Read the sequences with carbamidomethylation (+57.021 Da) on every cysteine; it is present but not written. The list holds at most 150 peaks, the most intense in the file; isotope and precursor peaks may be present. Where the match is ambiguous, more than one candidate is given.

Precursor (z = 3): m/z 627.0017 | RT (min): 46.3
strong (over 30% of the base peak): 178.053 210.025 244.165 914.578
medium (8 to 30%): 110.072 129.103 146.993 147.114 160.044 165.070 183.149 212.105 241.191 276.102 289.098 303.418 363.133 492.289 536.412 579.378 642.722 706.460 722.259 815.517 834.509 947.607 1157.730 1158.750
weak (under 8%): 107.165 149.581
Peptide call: M(ox)QSACGAPIIQLHLVPK
Posterior probability: 99%
Chemical formula: C82H139N23O23S2 | Error: -1.2 ppm | Share of listed intensity explained: 40% | Observed mass: 1877.983 Da | Order taken from the database: M1-Q2, A4-A7, P8-I9, L12-V15
What each peak is: y2 = 244.165, y10 = 1157.730, b2 = 276.102, b7 = 722.259, y10(2+) = 579.378, y8 = 947.607, y1-H2O = 129.103, internal ACG = 289.098, internal IQLH = 492.289, y6 = 706.460, Imm-H = 110.072, y7 = 834.509, b3 = 363.133, y1 = 147.114

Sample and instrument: Digested with trypsin. Acquisition: HCD on Q Exactive.